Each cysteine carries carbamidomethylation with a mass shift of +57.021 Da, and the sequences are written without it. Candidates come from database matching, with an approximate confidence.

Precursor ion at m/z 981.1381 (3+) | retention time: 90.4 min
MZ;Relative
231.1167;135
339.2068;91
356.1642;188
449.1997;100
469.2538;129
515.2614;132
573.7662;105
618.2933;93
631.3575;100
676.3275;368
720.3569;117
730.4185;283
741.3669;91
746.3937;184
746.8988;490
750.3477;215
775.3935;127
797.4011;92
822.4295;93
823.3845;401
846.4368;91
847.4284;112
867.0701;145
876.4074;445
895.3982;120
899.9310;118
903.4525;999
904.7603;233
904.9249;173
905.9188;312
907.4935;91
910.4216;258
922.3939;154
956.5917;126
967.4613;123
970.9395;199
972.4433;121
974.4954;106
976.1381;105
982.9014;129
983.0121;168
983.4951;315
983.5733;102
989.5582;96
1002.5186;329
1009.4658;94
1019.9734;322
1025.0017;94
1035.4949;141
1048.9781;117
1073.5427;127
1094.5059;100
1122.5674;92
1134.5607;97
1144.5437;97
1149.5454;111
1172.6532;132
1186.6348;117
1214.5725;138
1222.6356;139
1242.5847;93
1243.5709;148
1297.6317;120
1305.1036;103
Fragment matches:
676.3275  y(6)
846.4368  y(8)
903.4525  y(9)
1002.5186  y(10)
910.4216  y(17)^2
1035.4949  y(19)^2
1149.5454  y(21)^2
1242.5847  y(23)^2
231.1167  b(2)
515.2614  b(5)
1009.4658  b(9)
1122.5674  b(10)
823.3845  b(15)^2
904.9249  b(16)^2
1019.9734  b(18)^2
1305.1036  b(24)^2
Call: MVLNGELDHLPEGAFYMVGGIEDVSAR with a sodium ion in place of a proton (+21.982 Da); the site is not settled [0.90]
Observed mass: 2940.392 Da

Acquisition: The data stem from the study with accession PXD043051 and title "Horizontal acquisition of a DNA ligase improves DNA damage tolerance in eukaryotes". Organism: Adineta vaga. Experimental condition: material: whole animal soluble protein extract. Proteolysis was carried out with trypsin. Measurements were performed with timsTOF Pro as the instrument.